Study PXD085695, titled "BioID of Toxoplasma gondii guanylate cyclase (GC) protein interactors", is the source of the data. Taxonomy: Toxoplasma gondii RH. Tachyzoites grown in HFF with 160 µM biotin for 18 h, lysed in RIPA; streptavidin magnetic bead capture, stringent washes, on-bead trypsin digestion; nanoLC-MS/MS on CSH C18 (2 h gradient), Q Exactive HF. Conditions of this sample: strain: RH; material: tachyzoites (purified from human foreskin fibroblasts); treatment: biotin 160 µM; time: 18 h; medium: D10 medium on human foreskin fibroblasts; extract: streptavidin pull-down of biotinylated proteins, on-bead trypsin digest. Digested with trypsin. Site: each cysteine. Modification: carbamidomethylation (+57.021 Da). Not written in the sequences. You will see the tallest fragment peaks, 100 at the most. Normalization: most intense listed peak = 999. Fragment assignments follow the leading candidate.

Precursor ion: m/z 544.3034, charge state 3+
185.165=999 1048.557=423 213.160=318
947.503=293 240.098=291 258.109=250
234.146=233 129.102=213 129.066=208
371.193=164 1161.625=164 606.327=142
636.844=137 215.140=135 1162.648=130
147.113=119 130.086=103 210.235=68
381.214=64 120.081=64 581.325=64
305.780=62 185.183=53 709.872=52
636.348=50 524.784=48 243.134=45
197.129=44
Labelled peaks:
147.113: y1
234.146: y2
381.214: y3
606.327: y5
947.503: y8
1048.557: y9
524.784: y9^2
1161.625: y10
581.325: y10^2
709.872: y12^2
213.160: b2
129.102: y1-H2O
130.086: y1-NH3
636.348: y11-H2O^2
636.844: y11-NH3^2
185.165: a2
197.129: int(LT-H2O)
215.140: int(LT)
240.098: int(EQ-H2O)
243.134: int(LE)
258.109: int(EQ)
371.193: int(LEQ)
120.081: Imm-F
Candidate peptides:
1. VLEQLTGQRPQFSK (prob. 0.99)
Elemental formula: C72H119N21O22
Theoretical neutral mass: 1629.8839 Da
Error: +2.8 ppm
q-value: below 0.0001
Observed mass: 1629.888 Da
Order taken from the database: V1-L2, E3-Q4, G7-R9, P10-Q11